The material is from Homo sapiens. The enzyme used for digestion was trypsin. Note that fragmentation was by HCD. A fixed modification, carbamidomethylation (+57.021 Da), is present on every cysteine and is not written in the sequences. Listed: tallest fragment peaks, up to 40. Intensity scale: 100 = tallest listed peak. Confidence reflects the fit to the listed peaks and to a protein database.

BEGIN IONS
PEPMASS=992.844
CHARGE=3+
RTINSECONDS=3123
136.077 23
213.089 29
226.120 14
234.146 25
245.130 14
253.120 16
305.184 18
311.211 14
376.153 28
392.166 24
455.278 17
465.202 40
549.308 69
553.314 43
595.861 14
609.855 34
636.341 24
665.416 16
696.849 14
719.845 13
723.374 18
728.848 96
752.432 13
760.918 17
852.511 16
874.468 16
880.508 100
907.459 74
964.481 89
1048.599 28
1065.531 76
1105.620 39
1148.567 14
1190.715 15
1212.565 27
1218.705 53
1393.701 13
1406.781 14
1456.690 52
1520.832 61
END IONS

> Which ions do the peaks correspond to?
mz,ion
226.120,int. QP
234.146,y2
245.130,int. PF
305.184,y3
392.166,int. PFM[+15.9949]
455.278,b4
549.308,y5
553.314,b11 2+
609.855,b12 2+
636.341,y6
665.416,b6
696.849,y14-CH4SO 2+
719.845,y14-H2O 2+
723.374,y7
728.848,y14 2+
760.918,b15 2+
852.511,a8
874.468,b17-NH3 2+
880.508,b8
907.459,y9
964.481,y10
1048.599,b10
1065.531,y11
1105.620,b11
1148.567,y12-CH4SO
1190.715,a12
1212.565,y12
1218.705,b12
1406.781,b14
1456.690,y14
1520.832,b15

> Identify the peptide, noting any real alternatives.
1. LGQRPLSQPAGISTNPFM[+15.9949]TGPSSSPFASK (prob. 99%)

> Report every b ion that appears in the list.
b4, b6, b8, b10, b11, b12, b14 and b15.

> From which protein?
Arf-GAP domain and FG repeat-containing protein 2 (AGFG2, O95081), residues 445 to 473.

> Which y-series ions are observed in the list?
y2, y3, y5, y6, y7, y9, y10, y11, y12 and y14.